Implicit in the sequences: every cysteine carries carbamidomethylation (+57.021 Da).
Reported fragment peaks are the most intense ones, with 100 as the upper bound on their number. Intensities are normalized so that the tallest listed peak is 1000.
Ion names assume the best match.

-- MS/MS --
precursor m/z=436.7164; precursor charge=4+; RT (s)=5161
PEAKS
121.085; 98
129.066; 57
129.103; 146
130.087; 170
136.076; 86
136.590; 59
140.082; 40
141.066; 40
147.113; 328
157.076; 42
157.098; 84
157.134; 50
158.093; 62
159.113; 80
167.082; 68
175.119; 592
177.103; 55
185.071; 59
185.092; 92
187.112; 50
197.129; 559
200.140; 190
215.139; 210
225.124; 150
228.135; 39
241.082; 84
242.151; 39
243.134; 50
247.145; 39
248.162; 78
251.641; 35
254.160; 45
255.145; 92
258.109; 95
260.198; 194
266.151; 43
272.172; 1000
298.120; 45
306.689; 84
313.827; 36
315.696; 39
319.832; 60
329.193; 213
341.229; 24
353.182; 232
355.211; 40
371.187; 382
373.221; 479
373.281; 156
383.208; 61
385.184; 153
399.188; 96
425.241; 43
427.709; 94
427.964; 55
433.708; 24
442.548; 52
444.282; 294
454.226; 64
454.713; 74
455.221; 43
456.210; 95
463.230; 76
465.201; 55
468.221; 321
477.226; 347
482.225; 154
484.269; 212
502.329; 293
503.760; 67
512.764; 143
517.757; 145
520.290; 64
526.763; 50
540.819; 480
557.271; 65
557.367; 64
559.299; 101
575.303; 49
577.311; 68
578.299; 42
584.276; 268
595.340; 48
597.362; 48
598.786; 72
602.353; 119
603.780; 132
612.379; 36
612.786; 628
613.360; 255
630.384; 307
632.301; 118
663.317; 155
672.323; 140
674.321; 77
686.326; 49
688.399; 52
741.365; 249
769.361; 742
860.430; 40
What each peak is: 272.172: y_2, 769.361: b_6, 612.786: b_11(2+), 175.119: y_1, 373.221: y_3, 477.226: b_8(2+), 468.221: b_8-H2O(2+), 584.276: b_10(2+), 741.365: a_6, 385.184: b_6(2+), 517.757: b_9-H2O(2+), 603.780: b_11-H2O(2+), 632.301: b_5, 559.299: y_5-H2O, 399.188: internal-PSVD, 456.210: internal-PSVDG, 185.092: internal-PS, 255.145: y_2-NH3, 157.098: internal-PS-CO, 674.321: y_6-H2O, 577.311: y_5, 167.082: internal-PS-H2O, 520.290: y_4, 158.093: y_1-NH3, 136.590: y_2(2+), 157.134: a_2, 187.112: y_3(2+), 526.763: b_9(2+), 686.326: b_12(2+), 254.160: y_2-H2O, 860.430: y_8-H2O, 355.211: y_3-H2O, 251.641: y_4-H2O(2+), 341.229: b_3, 433.708: b_7(2+)
Match: ALRMCHPSVDGFTPR
Confidence: 0.99
Could also be: nothing close
PTMs: only the fixed ones
Monoisotopic mass: 1742.8345 Da
Share of listed intensity explained: 45%
Cleavages seen: 11 of 14
Source protein: Carbamoyl-phosphate synthase [ammonia], mitochondrial (Cps1, Q8C196)
Observed mass: 1742.836 Da
Order not shown by the fragments: A1-R3, M4-C5

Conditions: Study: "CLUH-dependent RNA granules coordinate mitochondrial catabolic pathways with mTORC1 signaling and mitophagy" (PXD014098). The sample analysed here came from Mus musculus. Sample conditions: material: primary hepatocytes; genotype: liver-specific Cluh knockout. Digestion was done with trypsin. The peptide ions were fragmented by HCD; the mass spectrometer was Q Exactive.